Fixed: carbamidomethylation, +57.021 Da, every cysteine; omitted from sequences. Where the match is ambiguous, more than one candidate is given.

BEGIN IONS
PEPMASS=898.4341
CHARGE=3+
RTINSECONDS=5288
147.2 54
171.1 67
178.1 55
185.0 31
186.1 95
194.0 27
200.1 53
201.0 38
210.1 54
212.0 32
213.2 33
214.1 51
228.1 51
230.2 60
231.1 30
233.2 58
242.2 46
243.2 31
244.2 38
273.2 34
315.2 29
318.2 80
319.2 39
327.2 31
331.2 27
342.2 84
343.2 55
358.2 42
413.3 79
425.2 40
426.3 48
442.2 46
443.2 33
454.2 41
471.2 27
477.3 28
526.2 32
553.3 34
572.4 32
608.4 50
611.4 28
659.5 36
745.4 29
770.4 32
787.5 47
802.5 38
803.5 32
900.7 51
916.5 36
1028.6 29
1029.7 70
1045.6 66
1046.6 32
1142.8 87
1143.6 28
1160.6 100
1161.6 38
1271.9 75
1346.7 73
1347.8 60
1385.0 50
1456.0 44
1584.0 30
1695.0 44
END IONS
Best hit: GLFLQDNIVAEFSVDENGHMSATAK
Conf.: near certain, 99%
Formula: C117H181N31O40S
Monoisotopic mass: 2692.2803 Da
Bonds covered: 11 of 24
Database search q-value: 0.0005
Termini: one end was not made by the enzyme
Order not shown by the fragments: G1-L2, L4-F12, S13-V14, S21-A24
Assignments: y1 +K = 147.2; y5 = 477.3; y6 +M = 608.4; y7 +H = 745.4; y8 +G = 802.5; y9 +N = 916.5; y10 +E = 1045.6; y11 +D = 1160.6; y13 +SV = 1346.7; b2 +GL = 171.1; b3 +F = 318.2; y2-H2O = 200.1; y10-NH3 = 1028.6; y10 iso1 = 1046.6; y11 iso1 = 1161.6

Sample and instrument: Enzyme used for proteolysis: trypsin. Precursor fragmentation: HCD. The fragment scans are low resolution (about ±0.5 m/z).